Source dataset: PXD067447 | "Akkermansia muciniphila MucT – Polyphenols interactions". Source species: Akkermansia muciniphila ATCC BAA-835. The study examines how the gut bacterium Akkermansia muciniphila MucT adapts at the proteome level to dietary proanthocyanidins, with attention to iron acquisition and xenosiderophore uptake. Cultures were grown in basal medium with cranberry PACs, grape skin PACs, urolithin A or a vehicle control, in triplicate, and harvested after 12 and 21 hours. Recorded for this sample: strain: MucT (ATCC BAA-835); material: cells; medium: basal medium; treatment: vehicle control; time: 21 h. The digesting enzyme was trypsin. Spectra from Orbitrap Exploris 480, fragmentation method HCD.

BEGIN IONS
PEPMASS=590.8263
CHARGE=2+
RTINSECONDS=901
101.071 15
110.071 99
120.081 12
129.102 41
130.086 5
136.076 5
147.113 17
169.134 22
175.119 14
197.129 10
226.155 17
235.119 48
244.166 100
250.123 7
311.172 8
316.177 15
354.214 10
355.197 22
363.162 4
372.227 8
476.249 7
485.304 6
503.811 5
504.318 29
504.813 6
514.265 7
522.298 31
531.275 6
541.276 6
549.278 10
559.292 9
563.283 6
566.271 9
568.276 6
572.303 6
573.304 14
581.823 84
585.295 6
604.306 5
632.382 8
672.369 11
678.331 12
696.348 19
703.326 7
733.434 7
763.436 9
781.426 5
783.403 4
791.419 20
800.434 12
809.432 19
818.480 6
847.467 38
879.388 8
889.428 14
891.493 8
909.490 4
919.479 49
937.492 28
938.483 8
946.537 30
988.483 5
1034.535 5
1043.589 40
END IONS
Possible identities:
1. HPVNTFIQPK [99%]
Modifications: none
Chemical formula: C55H85N15O14
Error: -1.7 ppm
Protein: Type II site-specific deoxyribonuclease (Amuc_1564, B2ULJ8)
Organism: Akkermansia muciniphila
Precursor neutral mass: 1179.638 Da
Residues whose order the peaks leave open: N4-T5
Matched peaks:
* 101.071 = imm. Q
* 110.071 = imm. H
* 120.081 = imm. F
* 129.102 = y1-H2O
* 130.086 = y1-NH3
* 147.113 = y1
* 169.134 = internal PV-CO
* 197.129 = internal PV
* 226.155 = y2-H2O
* 235.119 = b2
* 244.166 = y2
* 311.172 = internal PVN
* 316.177 = b3-H2O
* 354.214 = y3-H2O
* 355.197 = y3-NH3
* 372.227 = y3
* 476.249 = internal NTFI
* 485.304 = y4
* 522.298 = y9++
* 549.278 = b5
* 581.823 = parent-H2O++
* 632.382 = y5
* 672.369 = internal PVNTFI
* 678.331 = b6-H2O
* 696.348 = b6
* 791.419 = b7-H2O
* 809.432 = b7
* 847.467 = y7
* 909.490 = a8
* 919.479 = b8-H2O
* 937.492 = b8
* 946.537 = y8
* 1034.535 = b9
* 1043.589 = y9